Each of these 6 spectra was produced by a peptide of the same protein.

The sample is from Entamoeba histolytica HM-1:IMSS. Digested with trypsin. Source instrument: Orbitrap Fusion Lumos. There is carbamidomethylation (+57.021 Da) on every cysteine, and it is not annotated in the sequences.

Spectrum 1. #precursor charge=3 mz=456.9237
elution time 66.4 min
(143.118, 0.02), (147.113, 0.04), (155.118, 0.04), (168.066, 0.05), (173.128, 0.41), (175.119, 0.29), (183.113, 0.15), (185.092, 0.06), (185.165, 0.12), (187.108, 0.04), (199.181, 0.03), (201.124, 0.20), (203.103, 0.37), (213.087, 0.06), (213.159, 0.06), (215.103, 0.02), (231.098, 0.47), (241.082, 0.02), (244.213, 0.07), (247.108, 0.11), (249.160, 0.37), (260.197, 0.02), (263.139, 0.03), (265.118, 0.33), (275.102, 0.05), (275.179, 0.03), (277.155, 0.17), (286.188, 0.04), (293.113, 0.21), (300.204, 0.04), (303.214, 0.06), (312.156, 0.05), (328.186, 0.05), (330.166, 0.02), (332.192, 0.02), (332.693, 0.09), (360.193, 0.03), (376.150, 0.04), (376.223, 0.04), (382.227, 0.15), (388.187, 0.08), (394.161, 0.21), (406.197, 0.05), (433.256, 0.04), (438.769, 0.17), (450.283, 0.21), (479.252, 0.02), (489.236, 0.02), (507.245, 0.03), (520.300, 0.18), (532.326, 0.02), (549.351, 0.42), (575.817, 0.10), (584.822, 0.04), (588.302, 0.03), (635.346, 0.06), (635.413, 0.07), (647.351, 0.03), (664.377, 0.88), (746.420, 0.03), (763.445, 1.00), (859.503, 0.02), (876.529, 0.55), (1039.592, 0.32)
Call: VTEYLVDVFKR (prob. 0.99)
Marked peaks:
  173.128 a2
  175.119 y1
  183.113 b2-H2O
  185.165 internal LV-CO
  187.108 internal VD-CO
  201.124 b2
  203.103 internal TE-CO
  213.087 internal TE-H2O
  213.159 internal LV
  215.103 internal VD
  231.098 internal TE
  249.160 internal YL-CO
  265.118 internal EY-CO
  275.102 internal EY-H2O
  275.179 y4 2+
  277.155 internal YL
  286.188 y2-NH3
  293.113 internal EY
  303.214 y2
  312.156 b3-H2O
  328.186 internal LVD
  330.166 b3
  332.693 y5 2+
  376.150 internal TEY-H2O
  376.223 internal YLV
  382.227 y6 2+
  388.187 internal EYL-H2O
  394.161 internal TEY
  406.197 internal EYL
  433.256 y3-NH3
  438.769 y7 2+
  450.283 y3
  507.245 internal TEYL
  520.300 y8 2+
  532.326 y4-NH3
  549.351 y4
  575.817 y9-H2O 2+
  584.822 y9 2+
  588.302 b5-H2O
  635.346 y10 2+
  647.351 y5-NH3
  664.377 y5
  746.420 y6-NH3
  763.445 y6
  859.503 y7-NH3
  876.529 y7
  1039.592 y8

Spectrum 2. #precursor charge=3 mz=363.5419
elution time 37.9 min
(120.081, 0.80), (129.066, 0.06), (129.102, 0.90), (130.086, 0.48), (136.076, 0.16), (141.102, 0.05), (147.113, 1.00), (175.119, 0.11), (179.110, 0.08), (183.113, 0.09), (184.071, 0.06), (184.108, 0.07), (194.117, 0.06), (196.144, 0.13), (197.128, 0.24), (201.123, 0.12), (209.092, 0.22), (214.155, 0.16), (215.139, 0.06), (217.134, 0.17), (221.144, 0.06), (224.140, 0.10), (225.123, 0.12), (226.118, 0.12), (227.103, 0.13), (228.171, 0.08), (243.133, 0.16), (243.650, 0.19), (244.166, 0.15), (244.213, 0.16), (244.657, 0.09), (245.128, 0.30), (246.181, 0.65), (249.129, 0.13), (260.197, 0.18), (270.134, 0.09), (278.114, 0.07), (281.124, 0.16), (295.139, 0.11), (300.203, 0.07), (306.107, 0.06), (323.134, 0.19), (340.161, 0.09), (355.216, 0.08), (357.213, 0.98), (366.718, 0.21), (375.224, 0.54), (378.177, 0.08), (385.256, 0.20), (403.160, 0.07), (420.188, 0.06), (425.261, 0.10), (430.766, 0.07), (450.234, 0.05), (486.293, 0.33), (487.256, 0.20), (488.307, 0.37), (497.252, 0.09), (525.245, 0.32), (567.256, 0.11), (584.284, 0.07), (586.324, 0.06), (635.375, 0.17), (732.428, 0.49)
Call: NNKPFIEVK (prob. 0.99)
Marked peaks:
  120.081 immonium F
  129.102 y1-H2O
  130.086 y1-NH3
  147.113 y1
  179.110 y3-H2O 2+
  215.139 internal IE-CO
  217.134 internal PF-CO
  225.123 internal IE-H2O
  228.171 y2-H2O
  243.133 internal IE
  244.657 y4 2+
  245.128 internal PF
  246.181 y2
  340.161 b3-NH3
  357.213 y3-H2O
  366.718 y6 2+
  375.224 y3
  430.766 y7 2+
  487.256 internal PFIE
  488.307 y4
  584.284 b5-NH3
  586.324 internal PFIEV
  635.375 y5
  732.428 y6

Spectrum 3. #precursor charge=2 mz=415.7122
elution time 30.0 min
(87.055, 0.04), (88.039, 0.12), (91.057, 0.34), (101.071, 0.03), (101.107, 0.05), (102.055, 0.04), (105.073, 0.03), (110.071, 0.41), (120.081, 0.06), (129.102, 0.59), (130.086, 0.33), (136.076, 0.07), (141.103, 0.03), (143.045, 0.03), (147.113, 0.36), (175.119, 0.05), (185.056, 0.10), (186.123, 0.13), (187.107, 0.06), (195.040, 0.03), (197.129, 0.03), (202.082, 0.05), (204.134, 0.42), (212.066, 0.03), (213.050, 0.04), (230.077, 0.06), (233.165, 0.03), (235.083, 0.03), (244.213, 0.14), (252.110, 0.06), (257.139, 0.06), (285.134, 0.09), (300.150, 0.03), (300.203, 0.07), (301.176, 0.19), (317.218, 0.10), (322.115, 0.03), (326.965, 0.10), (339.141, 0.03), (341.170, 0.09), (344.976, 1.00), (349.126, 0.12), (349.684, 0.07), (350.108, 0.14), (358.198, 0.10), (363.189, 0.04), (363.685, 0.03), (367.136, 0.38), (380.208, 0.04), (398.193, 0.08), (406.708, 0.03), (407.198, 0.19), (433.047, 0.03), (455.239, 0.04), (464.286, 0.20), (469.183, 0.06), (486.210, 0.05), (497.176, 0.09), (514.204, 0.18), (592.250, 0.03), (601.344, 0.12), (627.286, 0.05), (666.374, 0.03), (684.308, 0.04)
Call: DNHFLGK (prob. 0.99)
Marked peaks:
  87.055 immonium N
  88.039 a1
  101.107 immonium K
  110.071 immonium H
  120.081 immonium F
  129.102 y1-H2O
  130.086 y1-NH3
  147.113 y1
  186.123 y2-H2O
  187.107 y2-NH3
  202.082 a2
  204.134 y2
  212.066 b2-H2O
  213.050 b2-NH3
  230.077 b2
  252.110 internal NH
  257.139 internal HF-CO
  285.134 internal HF
  301.176 y5 2+
  317.218 y3
  339.141 a3
  349.126 b3-H2O
  349.684 y6-NH3 2+
  350.108 b3-NH3
  358.198 y6 2+
  367.136 b3
  406.708 parent-H2O 2+
  407.198 parent-NH3 2+
  455.239 internal HFLG
  464.286 y4
  486.210 a4
  497.176 b4-NH3
  514.204 b4
  601.344 y5
  627.286 b5
  684.308 b6

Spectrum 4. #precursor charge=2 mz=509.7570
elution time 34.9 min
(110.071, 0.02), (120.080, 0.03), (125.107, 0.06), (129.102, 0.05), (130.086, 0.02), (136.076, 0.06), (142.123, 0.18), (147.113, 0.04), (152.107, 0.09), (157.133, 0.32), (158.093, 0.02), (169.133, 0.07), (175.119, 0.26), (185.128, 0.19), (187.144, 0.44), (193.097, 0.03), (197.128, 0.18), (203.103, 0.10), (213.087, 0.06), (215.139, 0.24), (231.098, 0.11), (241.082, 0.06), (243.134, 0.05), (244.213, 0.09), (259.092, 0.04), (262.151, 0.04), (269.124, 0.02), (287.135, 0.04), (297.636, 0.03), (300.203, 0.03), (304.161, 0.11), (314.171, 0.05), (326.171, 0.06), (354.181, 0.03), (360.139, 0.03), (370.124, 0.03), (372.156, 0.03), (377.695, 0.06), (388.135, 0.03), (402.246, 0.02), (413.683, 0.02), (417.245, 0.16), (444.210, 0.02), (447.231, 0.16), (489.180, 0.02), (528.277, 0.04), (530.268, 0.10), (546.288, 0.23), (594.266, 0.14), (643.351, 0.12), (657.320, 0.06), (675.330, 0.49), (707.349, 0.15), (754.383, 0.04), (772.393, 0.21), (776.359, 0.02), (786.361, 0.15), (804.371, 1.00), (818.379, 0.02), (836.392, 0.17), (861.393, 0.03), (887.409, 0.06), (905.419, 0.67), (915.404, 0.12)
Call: LTEEEIER (prob. 0.99)
Marked peaks:
  158.093 y1-NH3
  175.119 y1
  187.144 a2
  197.128 b2-H2O
  203.103 internal TE-CO
  213.087 internal TE-H2O
  215.139 b2
  231.098 internal TE
  241.082 internal EE-H2O
  243.134 internal EI
  259.092 internal EE
  287.135 y2-NH3
  304.161 y2
  326.171 b3-H2O
  360.139 internal TEE
  370.124 internal EEE-H2O
  388.135 internal EEE
  417.245 y3
  444.210 y7-H2O 2+
  489.180 internal TEEE
  528.277 y4-H2O
  546.288 y4
  657.320 y5-H2O
  675.330 y5
  786.361 y6-H2O
  804.371 y6
  887.409 y7-H2O
  905.419 y7

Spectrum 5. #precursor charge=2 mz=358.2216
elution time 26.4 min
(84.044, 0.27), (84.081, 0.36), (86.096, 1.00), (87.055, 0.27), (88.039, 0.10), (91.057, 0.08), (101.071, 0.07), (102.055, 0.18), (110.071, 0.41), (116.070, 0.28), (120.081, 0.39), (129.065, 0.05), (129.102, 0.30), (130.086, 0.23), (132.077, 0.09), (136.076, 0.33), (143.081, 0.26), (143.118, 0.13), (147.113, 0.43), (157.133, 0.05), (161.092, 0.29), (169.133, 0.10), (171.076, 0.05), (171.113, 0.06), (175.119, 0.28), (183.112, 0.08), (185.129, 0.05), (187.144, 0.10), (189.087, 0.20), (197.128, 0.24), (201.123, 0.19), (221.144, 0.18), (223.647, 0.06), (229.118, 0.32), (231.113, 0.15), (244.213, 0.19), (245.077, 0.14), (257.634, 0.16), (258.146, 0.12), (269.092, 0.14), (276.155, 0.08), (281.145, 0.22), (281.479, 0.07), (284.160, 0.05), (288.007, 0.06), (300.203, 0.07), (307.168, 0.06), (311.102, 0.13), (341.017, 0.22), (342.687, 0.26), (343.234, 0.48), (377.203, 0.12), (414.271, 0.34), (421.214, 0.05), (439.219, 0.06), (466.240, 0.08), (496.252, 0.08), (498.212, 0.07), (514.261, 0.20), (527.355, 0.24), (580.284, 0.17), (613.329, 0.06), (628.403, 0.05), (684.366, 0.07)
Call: STIAPVK (prob. 0.99)
Marked peaks:
  84.081 immonium K-NH3
  86.096 immonium L/I
  129.102 y1-H2O
  130.086 y1-NH3
  147.113 y1
  161.092 a2
  171.076 b2-H2O
  189.087 b2
  284.160 b3-H2O
  343.234 y3
  414.271 y4
  527.355 y5
  628.403 y6
Further peaks fit a co-eluting peptide: NQFAVHTEK, charge 3, m/z 358.52; its peaks: y2 276.155, y3 377.203, y4 514.261, y5 613.329, y6 684.366

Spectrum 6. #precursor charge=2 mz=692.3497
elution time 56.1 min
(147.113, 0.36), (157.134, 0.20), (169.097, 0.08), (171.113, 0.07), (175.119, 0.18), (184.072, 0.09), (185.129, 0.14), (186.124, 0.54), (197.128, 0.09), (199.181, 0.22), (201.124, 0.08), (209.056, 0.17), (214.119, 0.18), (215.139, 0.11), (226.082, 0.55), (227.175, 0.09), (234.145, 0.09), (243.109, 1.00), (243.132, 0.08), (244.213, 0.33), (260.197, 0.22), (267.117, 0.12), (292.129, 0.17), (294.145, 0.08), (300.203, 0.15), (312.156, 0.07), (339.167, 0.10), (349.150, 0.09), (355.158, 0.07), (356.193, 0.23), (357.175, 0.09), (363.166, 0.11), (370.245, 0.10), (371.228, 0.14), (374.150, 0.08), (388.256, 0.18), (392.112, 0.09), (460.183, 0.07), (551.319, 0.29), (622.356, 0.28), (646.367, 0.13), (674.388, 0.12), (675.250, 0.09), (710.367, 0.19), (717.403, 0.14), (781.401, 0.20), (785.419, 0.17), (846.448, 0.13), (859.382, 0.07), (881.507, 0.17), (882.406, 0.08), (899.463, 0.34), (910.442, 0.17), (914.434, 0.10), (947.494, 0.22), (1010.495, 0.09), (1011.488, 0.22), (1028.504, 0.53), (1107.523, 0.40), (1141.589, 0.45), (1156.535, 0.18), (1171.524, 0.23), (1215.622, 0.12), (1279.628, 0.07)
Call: NQLENYAYQIK (prob. 0.99)
Marked peaks:
  147.113 y1
  215.139 internal LE-CO
  226.082 b2-NH3
  243.109 b2
  243.132 internal LE
  260.197 y2
  292.129 internal YQ
  339.167 b3-NH3
  349.150 internal NYA
  356.193 b3
  357.175 internal LEN
  363.166 internal AYQ
  370.245 y3-H2O
  371.228 y3-NH3
  388.256 y3
  551.319 y4
  622.356 y5
  785.419 y6
  899.463 y7
  1010.495 y8-H2O
  1028.504 y8
  1141.589 y9

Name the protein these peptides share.
Endoplasmic reticulum chaperone BIP (EHI_199590, C4M770).

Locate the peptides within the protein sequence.
NNKPFIEVK (123-131), VTEYLVDVFKR (261-271), STIAPVK (336-342), DNHFLGK (474-480), LTEEEIER (532-539), NQLENYAYQIK (562-572).

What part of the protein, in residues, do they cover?
Coverage: 53 of 661 residues, 8%.